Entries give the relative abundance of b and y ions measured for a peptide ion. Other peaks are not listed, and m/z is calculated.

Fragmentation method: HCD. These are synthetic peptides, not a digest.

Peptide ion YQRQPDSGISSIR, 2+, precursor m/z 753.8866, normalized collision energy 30
<pre>
175.119 -> 433 <y1>
288.203 -> 37 <y2>
292.129 -> 211 <b2>
375.235 -> 38 <y3>
448.230 -> 351 <b3>
462.267 -> 63 <y4>
576.289 -> 124 <b4>
608.326 -> 81 <y11++>
632.373 -> 64 <y6>
719.405 -> 999 <y7>
788.369 -> 953 <b6>
931.484 -> 517 <y9>
1045.506 -> 108 <b9>
1059.543 -> 203 <y10>
1132.538 -> 57 <b10>
1219.570 -> 47 <b11>
1332.654 -> 108 <b12>
</pre>

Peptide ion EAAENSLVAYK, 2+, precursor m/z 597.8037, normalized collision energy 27
<pre>
147.113 -> 801 <y1>
201.087 -> 787 <b2>
272.124 -> 328 <b3>
310.176 -> 410 <y2>
381.213 -> 999 <y3>
480.282 -> 264 <y4>
497.764 -> 173 <y9++>
533.282 -> 159 <y10++>
593.366 -> 205 <y5>
680.398 -> 486 <y6>
794.441 -> 996 <y7>
923.483 -> 617 <y8>
994.520 -> 892 <y9>
1065.557 -> 153 <y10>
</pre>

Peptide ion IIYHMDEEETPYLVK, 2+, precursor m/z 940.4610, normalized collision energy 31
<pre>
147.113 -> 625 <y1>
227.175 -> 557 <b2>
246.181 -> 674 <y2>
359.265 -> 377 <y3>
390.239 -> 72 <b3>
516.229 -> 28 <b8++>
522.329 -> 89 <y4>
527.298 -> 532 <b4>
580.750 -> 93 <b9++>
619.381 -> 999 <y5>
631.274 -> 151 <b10++>
658.338 -> 241 <b5>
679.800 -> 108 <b11++>
720.429 -> 314 <y6>
745.845 -> 977 <y12++>
761.332 -> 55 <b12++>
773.365 -> 241 <b6>
827.377 -> 467 <y13++>
849.472 -> 151 <y7>
883.919 -> 95 <y14++>
902.408 -> 242 <b7>
978.514 -> 164 <y8>
1031.450 -> 283 <b8>
1107.557 -> 206 <y9>
1160.493 -> 408 <b9>
1222.584 -> 631 <y10>
1261.541 -> 703 <b10>
1353.624 -> 841 <y11>
1358.593 -> 29 <b11>
1490.683 -> 213 <y12>
1521.657 -> 272 <b12>
1634.741 -> 84 <b13>
1653.746 -> 152 <y13>
1733.809 -> 34 <b14>
</pre>

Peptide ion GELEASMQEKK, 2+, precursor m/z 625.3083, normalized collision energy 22
<pre>
147.113 -> 125 <y1>
187.071 -> 238 <b2>
275.208 -> 239 <y2>
300.155 -> 234 <b3>
404.250 -> 64 <y3>
429.198 -> 170 <b4>
475.734 -> 173 <y8++>
500.235 -> 106 <b5>
532.276 -> 999 <y9++>
587.267 -> 55 <b6>
596.798 -> 53 <y10++>
663.349 -> 106 <y5>
718.308 -> 26 <b7>
750.381 -> 366 <y6>
821.419 -> 497 <y7>
846.366 -> 27 <b8>
950.461 -> 343 <y8>
975.409 -> 130 <b9>
1063.545 -> 129 <y9>
1103.504 -> 50 <b10>
</pre>

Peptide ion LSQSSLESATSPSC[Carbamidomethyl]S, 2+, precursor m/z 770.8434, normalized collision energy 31
<pre>
106.050 -> 7 <y1>
201.123 -> 61 <b2>
266.081 -> 441 <y2>
329.182 -> 19 <b3>
353.113 -> 97 <y3>
416.214 -> 36 <b4>
450.165 -> 999 <y4>
503.246 -> 36 <b5>
537.197 -> 308 <y5>
616.330 -> 32 <b6>
638.245 -> 46 <y6>
709.282 -> 32 <y7>
745.373 -> 57 <b7>
796.314 -> 46 <y8>
832.405 -> 35 <b8>
903.442 -> 21 <b9>
925.357 -> 26 <y9>
</pre>

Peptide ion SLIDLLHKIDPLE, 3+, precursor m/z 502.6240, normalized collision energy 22
<pre>
148.060 -> 79 <y1>
201.123 -> 197 <b2>
314.207 -> 13 <b3>
358.197 -> 33 <y3>
396.734 -> 1 <b7++>
426.235 -> 5 <y7++>
429.234 -> 5 <b4>
473.224 -> 4 <y4>
482.777 -> 7 <y8++>
539.319 -> 26 <y9++>
542.318 -> 3 <b5>
574.837 -> 17 <b10++>
596.832 -> 119 <y10++>
623.364 -> 15 <b11++>
653.374 -> 999 <y11++>
655.403 -> 2 <b6>
679.906 -> 101 <b12++>
709.916 -> 31 <y12++>
714.403 -> 7 <y6>
851.462 -> 15 <y7>
964.546 -> 3 <y8>
1148.667 -> 2 <b10>
</pre>

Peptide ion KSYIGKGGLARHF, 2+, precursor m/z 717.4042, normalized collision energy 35
<pre>
166.086 -> 69 <y1>
216.134 -> 81 <b2>
303.145 -> 202 <y2>
379.198 -> 138 <b3>
443.256 -> 40 <y8++>
459.246 -> 51 <y3>
471.767 -> 123 <y9++>
492.282 -> 159 <b4>
528.309 -> 114 <y10++>
530.283 -> 77 <y4>
549.303 -> 46 <b5>
566.335 -> 59 <b11++>
609.841 -> 248 <y11++>
634.865 -> 125 <b12++>
643.367 -> 28 <y5>
653.357 -> 245 <y12++>
677.398 -> 110 <b6>
700.389 -> 163 <y6>
757.410 -> 724 <y7>
885.505 -> 235 <y8>
942.527 -> 999 <y9>
1055.611 -> 288 <y10>
1218.674 -> 89 <y11>
1305.706 -> 131 <y12>
</pre>